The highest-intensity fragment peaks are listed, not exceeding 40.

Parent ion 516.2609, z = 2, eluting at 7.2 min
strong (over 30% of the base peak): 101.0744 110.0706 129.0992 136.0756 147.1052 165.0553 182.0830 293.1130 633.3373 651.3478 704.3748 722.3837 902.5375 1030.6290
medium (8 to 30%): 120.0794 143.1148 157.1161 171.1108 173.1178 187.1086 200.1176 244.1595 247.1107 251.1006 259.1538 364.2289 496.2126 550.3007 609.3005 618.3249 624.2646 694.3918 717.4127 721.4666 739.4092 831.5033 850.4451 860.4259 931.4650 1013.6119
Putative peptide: LIHGETAQY - confident
Monoisotopic mass: 1030.5084 Da
Error: -1.1 ppm
Bond coverage: 4 of 8
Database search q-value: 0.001
Observed mass: 1030.507 Da
Cleavage: one end was not made by the enzyme
Labelled peaks:
m/z 110.0706: imm(H)
m/z 136.0756: imm(Y)
m/z 182.0830: y(1)
m/z 293.1130: y(2)-NH3
m/z 550.3007: b(5)
m/z 633.3373: b(6)-H2O
m/z 651.3478: b(6)
m/z 694.3918: a(7)
m/z 704.3748: b(7)-H2O
m/z 722.3837: b(7)
m/z 850.4451: b(8)

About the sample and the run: Proteins were cut into peptides with trypsin.